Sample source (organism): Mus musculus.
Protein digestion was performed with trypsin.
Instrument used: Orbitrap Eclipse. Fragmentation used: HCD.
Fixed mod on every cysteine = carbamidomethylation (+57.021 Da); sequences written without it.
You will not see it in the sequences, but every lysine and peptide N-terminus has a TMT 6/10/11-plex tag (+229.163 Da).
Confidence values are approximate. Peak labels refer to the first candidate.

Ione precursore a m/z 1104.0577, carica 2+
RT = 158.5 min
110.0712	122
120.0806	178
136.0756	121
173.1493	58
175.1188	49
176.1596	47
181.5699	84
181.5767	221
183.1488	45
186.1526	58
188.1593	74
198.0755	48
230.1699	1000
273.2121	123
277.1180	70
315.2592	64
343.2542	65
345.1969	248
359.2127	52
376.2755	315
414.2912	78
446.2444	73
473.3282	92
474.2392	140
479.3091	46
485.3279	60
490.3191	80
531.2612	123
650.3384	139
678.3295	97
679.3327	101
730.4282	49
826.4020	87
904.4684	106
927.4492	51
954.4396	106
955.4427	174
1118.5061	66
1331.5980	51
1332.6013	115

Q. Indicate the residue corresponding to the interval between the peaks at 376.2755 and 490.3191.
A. Gap: 114.0436 | Match: asparagine (N) | Residue mass: 114.0429

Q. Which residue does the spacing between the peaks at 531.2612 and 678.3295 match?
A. Here the gap is 147.0683, a match for phenylalanine (F) with its residue mass of 147.0684.

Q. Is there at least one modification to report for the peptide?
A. No reportable modification.

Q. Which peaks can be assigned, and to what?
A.
120.0806,immonium F
136.0756,immonium Y
230.1699,tag ion
345.1969,b1
376.2755,y1
446.2444,a2
474.2392,b2
490.3191,y2
531.2612,b3
650.3384,a4
678.3295,b4
954.4396,b6
1331.5980,b9

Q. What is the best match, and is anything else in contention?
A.
#1 DEGFFEYVDILCNK - 99%

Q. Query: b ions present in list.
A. b1, b2, b3, b4, b6 and b9.

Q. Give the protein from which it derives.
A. Sphingomyelin synthase-related protein 1 (Samd8, Q9DA37), residues 86 to 99.